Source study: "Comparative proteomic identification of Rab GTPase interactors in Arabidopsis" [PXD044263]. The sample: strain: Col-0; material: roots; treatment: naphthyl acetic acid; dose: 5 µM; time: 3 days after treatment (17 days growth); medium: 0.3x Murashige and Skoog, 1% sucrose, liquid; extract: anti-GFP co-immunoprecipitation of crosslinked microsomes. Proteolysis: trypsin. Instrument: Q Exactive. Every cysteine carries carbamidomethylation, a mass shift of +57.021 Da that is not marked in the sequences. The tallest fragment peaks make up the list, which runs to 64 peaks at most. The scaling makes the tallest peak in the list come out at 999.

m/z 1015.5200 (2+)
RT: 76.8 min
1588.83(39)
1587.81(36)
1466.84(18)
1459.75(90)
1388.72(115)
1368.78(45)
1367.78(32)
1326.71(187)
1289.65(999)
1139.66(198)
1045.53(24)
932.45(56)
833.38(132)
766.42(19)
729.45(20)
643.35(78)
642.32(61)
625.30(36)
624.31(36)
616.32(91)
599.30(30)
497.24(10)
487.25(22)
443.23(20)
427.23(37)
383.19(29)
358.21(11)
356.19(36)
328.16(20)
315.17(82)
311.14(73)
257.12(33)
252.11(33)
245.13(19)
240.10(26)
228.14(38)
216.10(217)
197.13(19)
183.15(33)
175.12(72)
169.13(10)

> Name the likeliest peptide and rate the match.
SQVQQAVPFLVGCPACLR
Match probability: 0.99

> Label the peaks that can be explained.
1289.65  y11
216.10  b2
833.38  y7
1388.72  y12
616.32  y5
1459.75  y13
315.17  b3
175.12  y1
642.32  b6
932.45  y8
228.14  int(QV)
427.23  int(VQQA)
1587.81  y14
356.19  int(QVQ)
624.31  b6-H2O
257.12  int(QQ)
599.30  y5-NH3
1045.53  y9
328.16  int(QQA)
443.23  b4
197.13  int(VP)
245.13  int(PF)
358.21  int(PFL)
169.13  int(VP-CO)

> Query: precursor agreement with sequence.
theoretical_mz=1015.5191; error=+0.8 ppm.

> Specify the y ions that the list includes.
y1, y5, y7, y8, y9, y11, y12, y13 and y14.

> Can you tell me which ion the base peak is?
At m/z 1289.65: y11, corresponding to the last 11 residues (PFLVGCPACLR), charge 1+.

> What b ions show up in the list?
b2, b3, b4 and b6.